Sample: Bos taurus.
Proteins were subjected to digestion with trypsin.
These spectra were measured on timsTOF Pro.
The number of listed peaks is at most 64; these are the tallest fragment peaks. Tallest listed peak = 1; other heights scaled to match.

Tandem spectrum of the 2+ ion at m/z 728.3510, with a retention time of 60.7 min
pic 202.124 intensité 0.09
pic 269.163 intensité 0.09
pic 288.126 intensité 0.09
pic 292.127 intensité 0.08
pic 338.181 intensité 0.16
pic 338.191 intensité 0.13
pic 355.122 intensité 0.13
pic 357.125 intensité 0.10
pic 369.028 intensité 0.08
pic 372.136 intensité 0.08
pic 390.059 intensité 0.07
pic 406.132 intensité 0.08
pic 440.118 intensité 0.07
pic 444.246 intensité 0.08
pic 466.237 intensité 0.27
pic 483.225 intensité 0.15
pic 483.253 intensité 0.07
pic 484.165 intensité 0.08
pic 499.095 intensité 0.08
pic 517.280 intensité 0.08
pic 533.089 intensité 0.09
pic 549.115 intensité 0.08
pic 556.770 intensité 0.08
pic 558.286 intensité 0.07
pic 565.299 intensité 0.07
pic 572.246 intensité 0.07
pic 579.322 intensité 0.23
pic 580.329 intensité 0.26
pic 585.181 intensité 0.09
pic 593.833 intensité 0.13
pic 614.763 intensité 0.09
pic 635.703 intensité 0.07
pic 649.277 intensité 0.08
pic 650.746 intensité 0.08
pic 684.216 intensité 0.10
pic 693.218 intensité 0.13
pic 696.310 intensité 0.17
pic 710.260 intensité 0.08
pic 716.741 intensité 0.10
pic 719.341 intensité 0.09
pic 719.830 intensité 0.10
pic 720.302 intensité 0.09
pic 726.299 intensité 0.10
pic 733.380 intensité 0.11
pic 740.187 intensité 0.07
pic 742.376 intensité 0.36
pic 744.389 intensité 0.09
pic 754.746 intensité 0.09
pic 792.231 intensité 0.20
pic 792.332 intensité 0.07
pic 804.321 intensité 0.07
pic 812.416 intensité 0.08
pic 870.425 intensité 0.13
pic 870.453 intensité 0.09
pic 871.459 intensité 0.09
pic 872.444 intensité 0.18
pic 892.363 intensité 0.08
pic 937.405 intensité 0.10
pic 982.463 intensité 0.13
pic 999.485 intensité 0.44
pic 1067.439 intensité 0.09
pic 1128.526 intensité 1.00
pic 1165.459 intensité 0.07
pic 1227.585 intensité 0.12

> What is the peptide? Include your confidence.
- DLVEEQYLQYR: 99%

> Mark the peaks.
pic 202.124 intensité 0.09 [none]
pic 269.163 intensité 0.09 [none]
pic 288.126 intensité 0.09 [none]
pic 292.127 intensité 0.08 [none]
pic 338.181 intensité 0.16 [y2]
pic 338.191 intensité 0.13 [none]
pic 355.122 intensité 0.13 [none]
pic 357.125 intensité 0.10 [none]
pic 369.028 intensité 0.08 [none]
pic 372.136 intensité 0.08 [none]
pic 390.059 intensité 0.07 [none]
pic 406.132 intensité 0.08 [none]
pic 440.118 intensité 0.07 [none]
pic 444.246 intensité 0.08 [none]
pic 466.237 intensité 0.27 [y3]
pic 483.225 intensité 0.15 [none]
pic 483.253 intensité 0.07 [none]
pic 484.165 intensité 0.08 [none]
pic 499.095 intensité 0.08 [none]
pic 517.280 intensité 0.08 [none]
pic 533.089 intensité 0.09 [none]
pic 549.115 intensité 0.08 [none]
pic 556.770 intensité 0.08 [none]
pic 558.286 intensité 0.07 [none]
pic 565.299 intensité 0.07 [none]
pic 572.246 intensité 0.07 [none]
pic 579.322 intensité 0.23 [y4]
pic 580.329 intensité 0.26 [none]
pic 585.181 intensité 0.09 [none]
pic 593.833 intensité 0.13 [none]
pic 614.763 intensité 0.09 [none]
pic 635.703 intensité 0.07 [none]
pic 649.277 intensité 0.08 [none]
pic 650.746 intensité 0.08 [none]
pic 684.216 intensité 0.10 [none]
pic 693.218 intensité 0.13 [none]
pic 696.310 intensité 0.17 [b6-H2O]
pic 710.260 intensité 0.08 [none]
pic 716.741 intensité 0.10 [none]
pic 719.341 intensité 0.09 [precursor-H2O++]
pic 719.830 intensité 0.10 [none]
pic 720.302 intensité 0.09 [none]
pic 726.299 intensité 0.10 [none]
pic 733.380 intensité 0.11 [none]
pic 740.187 intensité 0.07 [none]
pic 742.376 intensité 0.36 [y5]
pic 744.389 intensité 0.09 [none]
pic 754.746 intensité 0.09 [none]
pic 792.231 intensité 0.20 [none]
pic 792.332 intensité 0.07 [none]
pic 804.321 intensité 0.07 [none]
pic 812.416 intensité 0.08 [none]
pic 870.425 intensité 0.13 [none]
pic 870.453 intensité 0.09 [y6]
pic 871.459 intensité 0.09 [y6 iso1]
pic 872.444 intensité 0.18 [none]
pic 892.363 intensité 0.08 [none]
pic 937.405 intensité 0.10 [none]
pic 982.463 intensité 0.13 [y7-NH3]
pic 999.485 intensité 0.44 [y7]
pic 1067.439 intensité 0.09 [none]
pic 1128.526 intensité 1.00 [y8]
pic 1165.459 intensité 0.07 [none]
pic 1227.585 intensité 0.12 [y9]